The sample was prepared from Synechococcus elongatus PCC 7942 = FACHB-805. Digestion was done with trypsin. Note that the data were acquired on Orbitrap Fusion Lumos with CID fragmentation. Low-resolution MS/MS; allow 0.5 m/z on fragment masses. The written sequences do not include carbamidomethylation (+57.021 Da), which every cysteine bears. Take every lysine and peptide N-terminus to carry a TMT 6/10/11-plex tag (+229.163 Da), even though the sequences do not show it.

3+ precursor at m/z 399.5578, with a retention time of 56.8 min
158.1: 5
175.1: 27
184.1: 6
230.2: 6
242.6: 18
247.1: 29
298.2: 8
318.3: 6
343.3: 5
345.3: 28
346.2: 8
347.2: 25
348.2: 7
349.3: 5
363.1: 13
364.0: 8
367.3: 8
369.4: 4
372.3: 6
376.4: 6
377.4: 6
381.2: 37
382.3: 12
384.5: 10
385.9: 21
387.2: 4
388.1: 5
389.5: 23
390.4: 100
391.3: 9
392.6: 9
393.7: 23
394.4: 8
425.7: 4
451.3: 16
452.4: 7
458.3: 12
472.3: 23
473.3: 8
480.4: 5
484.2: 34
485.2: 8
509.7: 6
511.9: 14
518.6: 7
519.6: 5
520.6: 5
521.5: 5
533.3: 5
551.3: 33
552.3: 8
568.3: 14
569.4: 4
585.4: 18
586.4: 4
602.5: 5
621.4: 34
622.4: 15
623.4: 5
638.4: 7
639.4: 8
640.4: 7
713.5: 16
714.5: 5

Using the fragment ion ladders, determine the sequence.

Converting the precursor at m/z 399.5578 (3+) to neutral mass gives 1195.652 Da.

Reading the y ions from the C-terminus, with water plus a proton (19.018) as the start:
y1 175.1: +156.1 = R
y3 347.2: +172.1 = a gap that could be A + T, or D + G
y4 484.2: +137.0 = H
MH+ exceeds the last y ion by 712.5, corresponding to an open gap

b series read N-terminus first; origin at a proton (1.007):
b1 343.3: +342.3 = L/I with the terminal +229.16
b2 472.3: +129.0 = E
b3 585.4: +113.1 = L/I
b4 713.5: +128.1 = Q

So far the sequence reads LELQH[172.1 Da]R, with masses in place of the unread parts. Leu and Ile weigh the same, so both are written L.

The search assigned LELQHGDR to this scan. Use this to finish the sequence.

Gap 172.1 -> GD (172.048)
Peptide mass: 1195.651 Da (calculated).

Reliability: 99%
Fragment annotation:
y(4) 484.2
y(1) 175.1
y(3) 347.2
precursor-H2O+++ 393.7
b(2) 472.3
b(3) 585.4
y(4)++ or y(6)+++ 242.6
b(4) 713.5
b(7)++ 511.9
y(4) M+1 485.2
b(2) M+1 473.3
b(4) M+1 714.5
y(1)-NH3 158.1
b(1) 343.3
b(3) M+1 586.4